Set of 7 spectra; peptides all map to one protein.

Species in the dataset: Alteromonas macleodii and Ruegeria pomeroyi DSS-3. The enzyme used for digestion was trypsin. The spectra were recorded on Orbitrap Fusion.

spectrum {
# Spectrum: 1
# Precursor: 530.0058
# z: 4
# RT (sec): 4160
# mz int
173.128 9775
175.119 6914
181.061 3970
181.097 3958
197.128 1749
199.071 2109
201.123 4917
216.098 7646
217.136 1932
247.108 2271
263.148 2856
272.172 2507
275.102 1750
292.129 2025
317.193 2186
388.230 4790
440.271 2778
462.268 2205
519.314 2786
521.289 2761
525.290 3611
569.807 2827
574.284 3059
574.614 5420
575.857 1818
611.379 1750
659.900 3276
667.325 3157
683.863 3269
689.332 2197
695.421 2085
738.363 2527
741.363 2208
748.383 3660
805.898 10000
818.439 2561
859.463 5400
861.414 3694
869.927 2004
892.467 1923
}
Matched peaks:
m/z 175.12: y1+
m/z 317.19: y3+
m/z 388.23: y4+
m/z 525.29: y5+
m/z 263.15: y5++
m/z 741.36: y7+
m/z 569.81: y10++
m/z 683.86: y12++
m/z 748.38: y13++
m/z 805.90: y14++
m/z 869.93: y15++
m/z 216.10: b2+
m/z 861.41: y15-NH3++
m/z 199.07: b2-NH3+
m/z 292.13: internal-QY
Best match: SQYQDELDRLQSEHAAAR
Assignment confidence: 99%
Other contenders: -

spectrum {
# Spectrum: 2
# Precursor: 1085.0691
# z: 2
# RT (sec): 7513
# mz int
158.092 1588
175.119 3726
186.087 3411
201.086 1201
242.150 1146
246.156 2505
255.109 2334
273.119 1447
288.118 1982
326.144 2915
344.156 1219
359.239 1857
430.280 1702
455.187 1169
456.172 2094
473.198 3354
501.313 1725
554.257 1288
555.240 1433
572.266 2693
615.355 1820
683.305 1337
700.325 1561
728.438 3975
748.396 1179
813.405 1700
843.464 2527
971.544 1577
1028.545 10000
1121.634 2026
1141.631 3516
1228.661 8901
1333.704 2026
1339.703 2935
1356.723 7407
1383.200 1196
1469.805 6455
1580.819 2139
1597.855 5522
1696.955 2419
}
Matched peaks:
m/z 175.12: y1+
m/z 246.16: y2+
m/z 359.24: y3+
m/z 430.28: y4+
m/z 501.31: y5+
m/z 615.36: y6+
m/z 728.44: y7+
m/z 843.46: y8+
m/z 1028.55: y10+
m/z 1141.63: y11+
m/z 1228.66: y12+
m/z 1356.72: y13+
m/z 1469.81: y14+
m/z 1597.86: y15+
m/z 186.09: b2+
m/z 273.12: b3+
m/z 344.16: b4+
m/z 473.20: b5+
m/z 572.27: b6+
m/z 700.33: b7+
m/z 813.41: b8+
m/z 1339.70: y13-NH3+
m/z 255.11: b3-H2O+
m/z 326.14: b4-H2O+
m/z 455.19: b5-H2O+
m/z 456.17: b5-NH3+
m/z 554.26: b6-H2O+
m/z 555.24: b6-NH3+
m/z 683.31: b7-NH3+
m/z 158.09: a2+
m/z 201.09: internal-AE
m/z 242.15: internal-QL
m/z 288.12: internal-SAE
Best match: NASAEVQLQSLGQDLNAALAR
Assignment confidence: 99%
Other contenders: -

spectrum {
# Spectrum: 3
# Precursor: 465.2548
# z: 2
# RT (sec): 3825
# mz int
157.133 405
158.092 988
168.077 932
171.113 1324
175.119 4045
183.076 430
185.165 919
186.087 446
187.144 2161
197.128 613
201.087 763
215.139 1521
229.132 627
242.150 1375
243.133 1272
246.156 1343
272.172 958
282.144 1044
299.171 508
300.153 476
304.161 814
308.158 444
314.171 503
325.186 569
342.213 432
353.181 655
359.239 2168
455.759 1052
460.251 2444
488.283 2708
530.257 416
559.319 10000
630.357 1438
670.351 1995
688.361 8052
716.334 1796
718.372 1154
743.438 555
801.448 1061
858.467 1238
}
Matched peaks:
m/z 175.12: y1+
m/z 246.16: y2+
m/z 359.24: y3+
m/z 488.28: y4+
m/z 559.32: y5+
m/z 688.36: y6+
m/z 801.45: y7+
m/z 858.47: y8+
m/z 242.15: b3+
m/z 158.09: y1-NH3+
m/z 229.13: y2-NH3+
m/z 342.21: y3-NH3+
m/z 670.35: y6-H2O+
m/z 353.18: b4-H2O+
m/z 171.11: internal-GL
m/z 183.08: internal-EA-H2O
m/z 201.09: internal-EA
m/z 215.14: internal-LE-CO
m/z 243.13: internal-LE
m/z 282.14: internal-GLE-H2O
m/z 300.15: internal-GLE
m/z 314.17: internal-LEA
Best match: AGLEAELAR
Assignment confidence: 99%
Other contenders: -
Another precursor seems to contribute: QGLAVGLDR/2 at m/z 464.76, with b2+ 186.09, b3+ 299.17, y4+ 460.25, y6+ 630.36, y7+ 743.44

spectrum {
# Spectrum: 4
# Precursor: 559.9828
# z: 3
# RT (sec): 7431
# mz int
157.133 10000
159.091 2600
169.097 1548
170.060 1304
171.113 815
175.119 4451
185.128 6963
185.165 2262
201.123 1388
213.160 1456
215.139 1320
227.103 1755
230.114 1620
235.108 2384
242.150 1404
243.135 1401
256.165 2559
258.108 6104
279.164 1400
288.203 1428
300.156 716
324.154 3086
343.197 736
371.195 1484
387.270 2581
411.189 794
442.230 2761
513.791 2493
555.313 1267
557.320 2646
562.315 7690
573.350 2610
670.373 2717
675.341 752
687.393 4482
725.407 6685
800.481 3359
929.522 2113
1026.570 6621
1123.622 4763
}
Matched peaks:
m/z 175.12: y1+
m/z 288.20: y2+
m/z 387.27: y3+
m/z 573.35: y4+
m/z 687.39: y5+
m/z 800.48: y6+
m/z 929.52: y7+
m/z 1026.57: y8+
m/z 513.79: y8++
m/z 1123.62: y9+
m/z 562.32: y9++
m/z 185.13: b2+
m/z 256.17: b3+
m/z 442.23: b5+
m/z 555.31: b6+
m/z 157.13: a2+
m/z 185.17: internal-VI-CO
m/z 213.16: internal-VI
m/z 215.14: internal-EI-CO
m/z 227.10: internal-PE
m/z 243.14: internal-EI
m/z 258.11: internal-AAD
m/z 300.16: internal-ADI
m/z 324.15: internal-PPE
m/z 371.20: internal-IAAD
m/z 159.09: W immonium
Best match: AIAADIPPEINWVIR
Assignment confidence: 99%
Other contenders: -

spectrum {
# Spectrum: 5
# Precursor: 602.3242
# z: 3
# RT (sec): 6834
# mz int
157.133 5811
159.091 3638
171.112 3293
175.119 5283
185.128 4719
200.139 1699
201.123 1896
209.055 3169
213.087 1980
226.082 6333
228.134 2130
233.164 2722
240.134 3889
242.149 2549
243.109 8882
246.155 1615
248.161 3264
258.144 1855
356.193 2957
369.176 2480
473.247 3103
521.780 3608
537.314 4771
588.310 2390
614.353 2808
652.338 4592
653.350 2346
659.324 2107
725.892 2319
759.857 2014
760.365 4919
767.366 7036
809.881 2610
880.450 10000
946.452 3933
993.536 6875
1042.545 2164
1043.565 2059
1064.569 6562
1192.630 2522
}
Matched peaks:
m/z 175.12: y1+
m/z 246.16: y2+
m/z 537.31: y4+
m/z 652.34: y5+
m/z 767.37: y6+
m/z 880.45: y7+
m/z 993.54: y8+
m/z 1064.57: y9+
m/z 1192.63: y10+
m/z 243.11: b2+
m/z 356.19: b3+
m/z 588.31: y10-NH3++
m/z 226.08: b2-NH3+
m/z 157.13: internal-AL-CO
m/z 171.11: internal-LG
m/z 185.13: internal-AL
m/z 200.14: internal-KA
m/z 201.12: internal-SL
m/z 240.13: internal-LGS-H2O
m/z 242.15: internal-QL
m/z 258.14: internal-LGS
Best match: NQLGSLQALLDDYKAR
Assignment confidence: 99%
Other contenders: -

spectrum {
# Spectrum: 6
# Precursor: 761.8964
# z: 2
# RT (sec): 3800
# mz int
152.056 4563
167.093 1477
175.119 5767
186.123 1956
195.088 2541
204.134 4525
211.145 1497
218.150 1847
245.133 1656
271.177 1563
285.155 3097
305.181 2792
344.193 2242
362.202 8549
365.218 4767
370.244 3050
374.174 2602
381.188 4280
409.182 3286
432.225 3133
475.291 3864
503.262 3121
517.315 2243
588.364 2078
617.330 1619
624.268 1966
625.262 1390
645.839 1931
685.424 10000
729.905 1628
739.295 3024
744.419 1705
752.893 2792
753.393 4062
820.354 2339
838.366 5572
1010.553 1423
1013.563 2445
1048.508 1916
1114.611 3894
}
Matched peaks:
m/z 204.13: y2+
m/z 305.18: y3+
m/z 362.20: y4+
m/z 475.29: y5+
m/z 588.36: y6+
m/z 685.42: y7+
m/z 1013.56: y10+
m/z 1114.61: y11+
m/z 409.18: b4+
m/z 625.26: b6+
m/z 739.30: b7+
m/z 838.37: b8+
m/z 1048.51: b10+
m/z 186.12: y2-H2O+
m/z 344.19: y4-H2O+
m/z 617.33: y12-H2O++
m/z 645.84: y13-H2O++
m/z 820.35: b8-H2O+
m/z 381.19: a4+
m/z 752.89: precursor-H2O++
m/z 167.09: internal-GH-CO
m/z 195.09: internal-GH
m/z 211.15: internal-PL
m/z 753.39: precursor-H2O++ 13C
Best match: VDGHTDNVPLLGTGK
Assignment confidence: 99%
Other contenders: -

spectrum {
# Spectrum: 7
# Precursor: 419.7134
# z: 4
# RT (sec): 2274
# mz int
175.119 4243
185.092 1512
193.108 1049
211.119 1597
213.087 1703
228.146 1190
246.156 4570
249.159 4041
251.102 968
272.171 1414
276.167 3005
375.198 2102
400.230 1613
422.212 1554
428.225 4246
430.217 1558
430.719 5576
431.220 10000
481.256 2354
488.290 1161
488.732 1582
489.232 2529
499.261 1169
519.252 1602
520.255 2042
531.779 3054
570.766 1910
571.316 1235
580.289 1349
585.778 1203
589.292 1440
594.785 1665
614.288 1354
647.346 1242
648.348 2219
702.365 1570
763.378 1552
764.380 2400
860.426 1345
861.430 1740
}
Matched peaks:
m/z 175.12: y1+
m/z 246.16: y2+
m/z 375.20: y3+
m/z 481.26: y8++
m/z 531.78: y9++
m/z 589.29: y10++
m/z 228.15: b2+
m/z 428.23: b4+
m/z 499.26: b5+
m/z 614.29: b6+
m/z 594.79: b11++
m/z 580.29: y10-H2O++
m/z 211.12: b2-NH3+
m/z 585.78: b11-H2O++
m/z 400.23: a4+
Best match: ARAEADTTRTDLEAR
Assignment confidence: 99%
Other contenders: -

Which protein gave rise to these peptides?
OmpA domain protein (SPO3171, Q5LNN2, Ruegeria pomeroyi).

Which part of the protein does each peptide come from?
SQYQDELDRLQSEHAAAR (372-389), ARAEADTTRTDLEAR (399-413), AGLEAELAR (426-434), NQLGSLQALLDDYKAR (545-560), NASAEVQLQSLGQDLNAALAR (561-581), AIAADIPPEINWVIR (674-688), VDGHTDNVPLLGTGK (689-703).

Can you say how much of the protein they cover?
The sequence coverage is 109 of 766 residues, equal to 14%.